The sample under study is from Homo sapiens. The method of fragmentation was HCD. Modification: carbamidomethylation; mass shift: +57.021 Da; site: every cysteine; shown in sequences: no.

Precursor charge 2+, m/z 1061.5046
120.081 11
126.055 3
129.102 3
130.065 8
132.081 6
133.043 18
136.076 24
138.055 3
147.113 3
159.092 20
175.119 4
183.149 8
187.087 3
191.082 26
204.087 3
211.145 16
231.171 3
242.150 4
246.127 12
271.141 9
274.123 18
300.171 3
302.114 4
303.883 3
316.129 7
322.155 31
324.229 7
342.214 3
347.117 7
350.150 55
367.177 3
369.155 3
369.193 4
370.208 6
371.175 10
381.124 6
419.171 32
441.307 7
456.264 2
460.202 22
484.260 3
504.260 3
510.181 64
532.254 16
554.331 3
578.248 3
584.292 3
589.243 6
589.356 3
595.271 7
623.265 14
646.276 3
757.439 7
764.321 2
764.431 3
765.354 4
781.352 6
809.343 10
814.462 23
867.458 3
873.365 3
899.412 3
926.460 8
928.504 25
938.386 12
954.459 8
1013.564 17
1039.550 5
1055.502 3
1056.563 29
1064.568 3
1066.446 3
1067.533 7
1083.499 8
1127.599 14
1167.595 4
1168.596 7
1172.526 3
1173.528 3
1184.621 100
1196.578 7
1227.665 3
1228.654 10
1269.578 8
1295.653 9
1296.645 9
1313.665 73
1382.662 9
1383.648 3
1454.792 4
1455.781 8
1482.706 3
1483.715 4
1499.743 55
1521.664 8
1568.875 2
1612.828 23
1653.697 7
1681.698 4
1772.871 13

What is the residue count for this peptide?
17 residues long.

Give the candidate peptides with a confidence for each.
{"YWCLWEGAQNGRCPLLV": "99%"}

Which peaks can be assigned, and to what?
1184.621 [y_11] | 1313.665 [y_12] | 510.181 [b_3] | 1499.743 [y_13] | 350.150 [b_2] | 322.155 [a_2] | 1056.563 [y_9] | 928.504 [y_8] | 136.076 [imm Y] | 1612.828 [y_14] | 814.462 [y_7] | 460.202 [internal WCL] | 159.092 [imm W] | 133.043 [imm C(cam)] | 274.123 [internal CL] | 211.145 [internal PL] | 1127.599 [y_10] | 623.265 [b_4] | 1772.871 [y_15] | 246.127 [internal CL-CO] | 938.386 [b_6] | 371.175 [internal CPL] | 809.343 [b_5] | 1296.645 [y_12-NH3] | 1295.653 [y_12-H2O] | 183.149 [internal PL-CO] | 1521.664 [b_12] | 324.229 [internal PLL] | 316.129 [internal WE] | 757.439 [y_6] | 347.117 [internal WC] | 1653.697 [a_13] | 441.307 [y_4] | 595.271 [a_4] | 781.352 [a_5] | 589.243 [internal CLWE] | 1167.595 [y_11-NH3] | 1483.715 [y_13-NH3 13C] | 1681.698 [b_13] | 1482.706 [y_13-NH3] | 231.171 [y_2] | 484.260 [internal CPLL] | 300.171 [internal LW] | 1066.446 [b_8]

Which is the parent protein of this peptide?
Polymeric immunoglobulin receptor (PIGR, P01833), residues 383 to 399.

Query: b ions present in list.
b2, b3, b4, b5, b6, b8, b12 and b13.

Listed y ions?
y2, y4, y6, y7, y8, y9, y10, y11, y12, y13, y14 and y15.